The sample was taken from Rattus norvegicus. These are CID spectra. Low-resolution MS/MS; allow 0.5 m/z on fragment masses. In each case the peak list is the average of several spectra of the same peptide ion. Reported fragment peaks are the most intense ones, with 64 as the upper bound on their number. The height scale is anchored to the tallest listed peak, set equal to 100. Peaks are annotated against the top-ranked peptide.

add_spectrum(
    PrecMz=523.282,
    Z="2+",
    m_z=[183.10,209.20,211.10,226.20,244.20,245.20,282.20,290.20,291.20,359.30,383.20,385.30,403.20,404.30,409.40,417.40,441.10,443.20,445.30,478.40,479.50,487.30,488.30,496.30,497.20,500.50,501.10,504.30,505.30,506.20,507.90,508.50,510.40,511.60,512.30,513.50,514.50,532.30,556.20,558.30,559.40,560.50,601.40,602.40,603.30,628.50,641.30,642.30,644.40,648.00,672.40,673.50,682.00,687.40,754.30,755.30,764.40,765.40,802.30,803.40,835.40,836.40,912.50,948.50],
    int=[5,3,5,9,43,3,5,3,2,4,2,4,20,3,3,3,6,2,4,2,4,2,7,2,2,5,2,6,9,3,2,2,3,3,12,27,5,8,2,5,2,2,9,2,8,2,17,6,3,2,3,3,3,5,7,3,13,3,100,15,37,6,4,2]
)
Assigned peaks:
183.10 a2
211.10 b2
226.20 y2-H2O
244.20 y2
282.20 b3
359.30 y3
445.30 b4
488.30 y4
558.30 b5
559.40 b5 M+1
601.40 y5
602.40 y5 M+1
687.40 b6
764.40 y6
765.40 y6 M+1
802.30 b7
803.40 b7 M+1
835.40 y7
836.40 y7 M+1
948.50 y8
Assignment: PLAYIEDPK
Confidence in the match: 99%
PTMs: none | Molecular formula: C49H76N10O15 | Intensity explained: 57% | Bonds covered: 7 of 8